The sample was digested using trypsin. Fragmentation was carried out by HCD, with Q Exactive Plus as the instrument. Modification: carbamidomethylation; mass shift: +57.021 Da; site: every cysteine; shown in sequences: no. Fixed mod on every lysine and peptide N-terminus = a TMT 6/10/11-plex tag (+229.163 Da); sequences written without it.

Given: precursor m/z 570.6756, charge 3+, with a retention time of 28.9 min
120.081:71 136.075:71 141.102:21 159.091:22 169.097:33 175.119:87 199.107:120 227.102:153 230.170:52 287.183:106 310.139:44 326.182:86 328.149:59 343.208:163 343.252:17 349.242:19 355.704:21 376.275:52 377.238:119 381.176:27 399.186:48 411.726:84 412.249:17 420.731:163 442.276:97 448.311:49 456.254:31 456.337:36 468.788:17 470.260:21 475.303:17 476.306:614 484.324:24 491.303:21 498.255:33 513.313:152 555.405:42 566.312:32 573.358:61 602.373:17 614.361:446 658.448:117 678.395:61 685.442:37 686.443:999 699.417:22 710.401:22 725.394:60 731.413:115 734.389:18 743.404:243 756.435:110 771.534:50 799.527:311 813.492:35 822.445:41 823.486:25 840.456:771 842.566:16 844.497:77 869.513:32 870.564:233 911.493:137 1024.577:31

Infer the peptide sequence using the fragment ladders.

The 3+ precursor at m/z 570.6756 corresponds to a neutral mass of 1709.005 Da.

y series, read from the C-terminus, starting from water plus a proton (19.018):
y1 175.119: +156.101 = R
y3 343.208: +168.089 = a gap (could be A + P, in either order)
y4 442.276: +99.068 = V
y5 513.313: +71.037 = A
y6 614.361: +101.048 = T
y7 743.404: +129.043 = E
y8 840.456: +97.052 = P
y9 911.493: +71.037 = A
y10 1024.577: +113.084 = L/I
The gap from the last y ion to the whole peptide (MH+) is 685.44, which corresponds to an unresolved gap

Reading from the N-terminal end, the b series starts at a proton (1.007):
b1 377.238: +376.231 = F with the terminal +229.16
b2 476.306: +99.068 = V
b3 573.358: +97.052 = P
b4 686.443: +113.085 = L/I
b5 799.527: +113.084 = L/I
b6 870.564: +71.037 = A

Result: FVPLLAPETAV[168.089 Da]R, incomplete where a mass is shown. L is written for L/I.

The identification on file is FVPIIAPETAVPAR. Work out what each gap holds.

PA weighs 168.090, for the gap of 168.089.
Its calculated mass is 1709.008 Da, and the precursor gives 1709.005.

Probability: 99%
Fragment assignments:
120.081 immonium F
141.102 int(AP-28)
169.097 int(AP)
175.119 y1
199.107 int(PE-28)
227.102 int(PE)
230.170 cleaved tag
310.139 int(PET-18)
326.182 y3-17
328.149 int(PET)
343.208 y3
349.242 a1
377.238 b1
399.186 int(APET)
411.726 y8-18(2+)
420.731 y8(2+)
442.276 y4
448.311 a2
456.254 y9(2+)
476.306 b2
498.255 int(PETAV)
513.313 y5
573.358 b3
614.361 y6
658.448 a4
686.443 b4
725.394 y7-18
743.404 y7
771.534 a5
799.527 b5
822.445 y8-18
840.456 y8
842.566 a6
870.564 b6
911.493 y9
1024.577 y10
Likely interfering peptide: LSATELIGNTPLVR/3 at m/z 571.68, with y4 484.324, b4 602.373, y6 699.417, b5 731.413, y7 756.435, b6 844.497, y8 869.513